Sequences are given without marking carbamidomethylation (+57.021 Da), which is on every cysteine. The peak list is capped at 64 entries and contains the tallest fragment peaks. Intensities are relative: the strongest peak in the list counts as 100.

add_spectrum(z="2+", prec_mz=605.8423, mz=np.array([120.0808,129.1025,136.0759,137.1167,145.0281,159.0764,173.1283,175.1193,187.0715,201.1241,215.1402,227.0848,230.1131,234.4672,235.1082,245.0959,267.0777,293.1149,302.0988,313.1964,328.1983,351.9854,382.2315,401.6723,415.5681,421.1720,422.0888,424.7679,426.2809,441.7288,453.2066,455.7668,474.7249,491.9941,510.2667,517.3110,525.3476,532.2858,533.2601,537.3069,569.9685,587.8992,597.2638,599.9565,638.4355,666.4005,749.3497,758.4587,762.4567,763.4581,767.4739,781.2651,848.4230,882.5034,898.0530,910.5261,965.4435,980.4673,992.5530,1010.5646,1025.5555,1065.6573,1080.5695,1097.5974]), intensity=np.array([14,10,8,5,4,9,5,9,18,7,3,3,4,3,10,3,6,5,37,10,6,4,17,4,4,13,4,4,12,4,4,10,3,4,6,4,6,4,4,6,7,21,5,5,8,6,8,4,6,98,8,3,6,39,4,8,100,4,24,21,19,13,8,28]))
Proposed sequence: LSQDEIVLGTK[Label:13C(6)15N(2)]
Confidence: near certain, 99%
PTMs: a heavy SILAC label on K11 | Formula: C46[13C]6H91N11[15N]2O19 | Calculated mass: 1209.6696 Da | Explained intensity: 24% | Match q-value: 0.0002 | Protein match: Kinesin light chain 2 (KLC2, Q9H0B6) | Observed mass: 1209.670 Da | Order not fixed by the main ion series: G9-K11
Labelled peaks:
| m/z | ion |
|---|---|
| 313.1964 | y3 |
| 426.2809 | y4 |
| 525.3476 | y5 |
| 638.4355 | y6 |
| 767.4739 | y7 |
| 882.5034 | y8 |
| 1010.5646 | y9 |
| 1097.5974 | y10 |
| 201.1241 | b2 |
| 137.1167 | y1-H2O |
| 992.5530 | y9-H2O |
| 1080.5695 | y10-NH3 |
| 173.1283 | a2 |

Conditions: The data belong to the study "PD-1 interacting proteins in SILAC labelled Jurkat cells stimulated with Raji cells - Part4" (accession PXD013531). organism=Homo sapiens. The digesting enzyme was trypsin. Instrument: Orbitrap Fusion Lumos. Processing: isotope clusters collapsed and converted to charge 1; other peaks left as measured.